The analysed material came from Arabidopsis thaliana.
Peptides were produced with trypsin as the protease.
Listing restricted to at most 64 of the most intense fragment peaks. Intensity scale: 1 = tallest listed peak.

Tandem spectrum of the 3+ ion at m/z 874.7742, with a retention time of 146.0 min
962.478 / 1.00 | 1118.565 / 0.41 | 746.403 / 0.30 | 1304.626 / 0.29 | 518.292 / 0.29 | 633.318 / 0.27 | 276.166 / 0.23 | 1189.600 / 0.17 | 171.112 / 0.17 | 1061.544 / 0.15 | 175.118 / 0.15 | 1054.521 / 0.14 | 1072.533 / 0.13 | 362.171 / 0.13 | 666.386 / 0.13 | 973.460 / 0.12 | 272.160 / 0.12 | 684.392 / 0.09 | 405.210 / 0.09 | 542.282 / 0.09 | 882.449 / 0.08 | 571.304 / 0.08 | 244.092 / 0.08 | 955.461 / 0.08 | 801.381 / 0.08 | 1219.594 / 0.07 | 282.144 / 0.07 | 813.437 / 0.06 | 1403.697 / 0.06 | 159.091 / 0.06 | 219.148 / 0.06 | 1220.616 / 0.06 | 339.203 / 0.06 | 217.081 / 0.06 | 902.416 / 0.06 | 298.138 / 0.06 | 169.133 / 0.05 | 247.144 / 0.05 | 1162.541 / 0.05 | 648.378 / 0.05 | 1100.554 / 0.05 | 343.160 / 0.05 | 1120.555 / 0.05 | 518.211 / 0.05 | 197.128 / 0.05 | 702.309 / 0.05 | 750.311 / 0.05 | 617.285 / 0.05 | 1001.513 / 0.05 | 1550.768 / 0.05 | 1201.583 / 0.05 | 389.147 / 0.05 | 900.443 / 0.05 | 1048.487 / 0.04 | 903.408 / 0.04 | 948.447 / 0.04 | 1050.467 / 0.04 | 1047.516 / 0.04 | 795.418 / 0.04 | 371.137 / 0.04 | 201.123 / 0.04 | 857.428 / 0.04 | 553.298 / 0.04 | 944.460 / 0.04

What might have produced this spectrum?
* VATPTTIEC(+57.02)VFVDAGVSEIDIETR (99%)

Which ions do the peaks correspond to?
175.118 [y1]; 276.166 [y2]; 405.210 [y3]; 518.292 [y4]; 633.318 [y5]; 746.403 [y6]; 962.478 [y8]; 1061.544 [y9]; 1118.565 [y10]; 1189.600 [y11]; 1304.626 [y12]; 1403.697 [y13]; 1550.768 [y14]; 171.112 [b2]; 272.160 [b3]; 571.304 [b6]; 684.392 [b7]; 813.437 [b8]; 973.460 [b9]; 1072.533 [b10]; 1219.594 [b11]; 857.428 [y7-H2O]; 944.460 [y8-H2O]; 1100.554 [y10-H2O]; 553.298 [b6-H2O]; 666.386 [b7-H2O]; 795.418 [b8-H2O]; 955.461 [b9-H2O]; 1054.521 [b10-H2O]; 1201.583 [b11-H2O]; 217.081 [int(SE)]; 219.148 [int(VF-CO)]; 244.092 [int(DAG)]; 247.144 [int(VF)]; 343.160 [int(VDAG)]; 362.171 [int(FVD)]; 371.137 [int(EC(+57.02)V-H2O)]; 389.147 [int(EC(+57.02)V)]; 542.282 [int(PTTIE)]; 702.309 [int(PTTIEC(+57.02))]

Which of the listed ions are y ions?
y1, y2, y3, y4, y5, y6, y8, y9, y10, y11, y12, y13 and y14.

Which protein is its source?
Transducin/WD40 repeat-like superfamily protein (TWD40-2, F4KIH8), residues 737 to 760; it is shared, with other genes numbering 6.

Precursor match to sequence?
Expected m/z 874.7704; deviation +4.3 ppm.

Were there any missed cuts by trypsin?
No, none.